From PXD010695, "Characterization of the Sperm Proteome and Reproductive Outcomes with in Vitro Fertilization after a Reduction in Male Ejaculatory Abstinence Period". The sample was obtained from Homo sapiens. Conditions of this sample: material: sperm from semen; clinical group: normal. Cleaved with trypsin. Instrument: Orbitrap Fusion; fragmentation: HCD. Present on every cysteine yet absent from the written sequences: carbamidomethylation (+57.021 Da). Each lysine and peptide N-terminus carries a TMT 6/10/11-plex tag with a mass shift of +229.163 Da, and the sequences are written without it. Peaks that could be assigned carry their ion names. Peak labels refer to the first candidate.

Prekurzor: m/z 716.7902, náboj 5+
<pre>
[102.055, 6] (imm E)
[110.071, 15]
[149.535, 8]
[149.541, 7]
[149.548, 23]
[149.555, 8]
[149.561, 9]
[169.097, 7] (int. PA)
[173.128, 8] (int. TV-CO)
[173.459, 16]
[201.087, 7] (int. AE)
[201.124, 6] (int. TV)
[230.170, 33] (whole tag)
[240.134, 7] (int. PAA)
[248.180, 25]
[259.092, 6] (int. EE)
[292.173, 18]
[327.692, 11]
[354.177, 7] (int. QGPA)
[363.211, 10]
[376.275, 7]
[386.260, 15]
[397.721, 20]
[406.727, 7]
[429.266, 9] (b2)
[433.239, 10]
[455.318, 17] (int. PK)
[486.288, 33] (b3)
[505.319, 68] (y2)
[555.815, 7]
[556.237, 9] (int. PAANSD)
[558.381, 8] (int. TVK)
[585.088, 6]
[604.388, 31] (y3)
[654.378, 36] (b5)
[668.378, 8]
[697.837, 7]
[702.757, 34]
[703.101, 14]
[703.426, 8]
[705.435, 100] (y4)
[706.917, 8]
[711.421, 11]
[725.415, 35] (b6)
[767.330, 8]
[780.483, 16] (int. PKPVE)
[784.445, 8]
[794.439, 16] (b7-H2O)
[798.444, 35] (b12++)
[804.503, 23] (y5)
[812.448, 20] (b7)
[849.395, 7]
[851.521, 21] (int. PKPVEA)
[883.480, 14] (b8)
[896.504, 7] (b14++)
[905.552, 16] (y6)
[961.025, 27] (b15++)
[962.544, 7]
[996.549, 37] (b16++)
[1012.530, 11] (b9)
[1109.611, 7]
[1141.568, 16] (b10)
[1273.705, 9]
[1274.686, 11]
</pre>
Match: AQGPAASAEEPKPVEAPAANSDQTVTVKE
P(correct): 99%
Modified residues: only the fixed ones | Chemical formula: C146[13C]12H258N37[15N]3O53 | Theoretical neutral mass: 3578.9037 Da | Intensity explained: 65% | Protein match: Brain acid soluble protein 1 (BASP1, P80723) | Location: 199-227 | Observed mass: 3578.915 Da | Order taken from the database: A1-Q2, P4-A5, P11-K12, P13-V14, P17-Q23, K28-E29